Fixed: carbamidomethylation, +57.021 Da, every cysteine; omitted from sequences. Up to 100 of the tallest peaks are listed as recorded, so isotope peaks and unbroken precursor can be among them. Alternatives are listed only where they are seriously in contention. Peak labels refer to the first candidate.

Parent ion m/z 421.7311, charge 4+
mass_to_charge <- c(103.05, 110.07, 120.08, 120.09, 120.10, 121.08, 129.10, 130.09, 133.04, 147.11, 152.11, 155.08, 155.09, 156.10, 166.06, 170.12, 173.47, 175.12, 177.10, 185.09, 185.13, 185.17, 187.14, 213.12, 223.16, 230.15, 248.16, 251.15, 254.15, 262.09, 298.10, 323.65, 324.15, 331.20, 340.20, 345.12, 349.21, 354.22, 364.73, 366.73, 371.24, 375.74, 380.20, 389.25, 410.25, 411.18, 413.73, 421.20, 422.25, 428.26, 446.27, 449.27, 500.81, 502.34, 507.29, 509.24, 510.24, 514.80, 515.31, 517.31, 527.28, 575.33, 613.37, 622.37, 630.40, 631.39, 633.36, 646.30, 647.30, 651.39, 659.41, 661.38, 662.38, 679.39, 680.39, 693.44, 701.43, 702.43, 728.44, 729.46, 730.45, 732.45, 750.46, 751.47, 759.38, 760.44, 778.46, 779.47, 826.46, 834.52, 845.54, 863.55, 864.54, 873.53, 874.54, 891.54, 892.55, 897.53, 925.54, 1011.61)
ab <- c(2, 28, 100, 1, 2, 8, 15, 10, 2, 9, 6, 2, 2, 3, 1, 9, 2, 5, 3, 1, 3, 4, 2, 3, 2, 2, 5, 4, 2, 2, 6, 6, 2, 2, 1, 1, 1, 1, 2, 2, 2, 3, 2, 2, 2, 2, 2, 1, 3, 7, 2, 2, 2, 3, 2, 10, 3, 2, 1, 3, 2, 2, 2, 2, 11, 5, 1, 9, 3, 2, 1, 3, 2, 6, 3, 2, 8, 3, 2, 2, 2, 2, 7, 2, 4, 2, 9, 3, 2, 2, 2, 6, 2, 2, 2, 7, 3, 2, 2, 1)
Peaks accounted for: [(147.11, "y1 +K"), (248.16, "y2 +T"), (349.21, "y3 +T"), (509.24, "y4 +C"), (646.30, "y5 +H"), (323.65, "y5^2"), (759.38, "y6 +L"), (380.20, "y6^2"), (575.33, "b4"), (826.46, "b7 +PPG"), (413.73, "b7^2"), (925.54, "b8 +V"), (129.10, "y1-18"), (130.09, "y1-17"), (230.15, "y2-18"), (331.20, "y3-18"), (177.10, "a2"), (897.53, "a8"), (155.08, "int PG"), (223.16, "int LH-28"), (251.15, "int LH"), (254.15, "int PGV"), (262.09, "int CT"), (298.10, "int HC"), (411.18, "int LHC"), (428.26, "int GK(hib)R"), (110.07, "immonium H"), (120.08, "immonium F"), (133.04, "immonium C(cam)"), (121.08, "immonium F isotope"), (324.15, "y5^2 isotope"), (510.24, "y4 isotope"), (647.30, "y5 isotope")]
ID: FGK(hib)RPPGVLHCTTK (90%)
Mods: hydroxyisobutyrylation on K3
Theoretical neutral mass: 1682.8926 Da
Precursor error: +1.6 ppm
Matched intensity: 57%
Cleavages seen: 8 of 13
Organism: Mus musculus
Precursor neutral mass: 1682.895 Da
Termini: one end was not made by the enzyme

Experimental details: The sample under study is from Mus musculus. Protease: trypsin. Spectra were recorded on Q Exactive Plus using HCD fragmentation.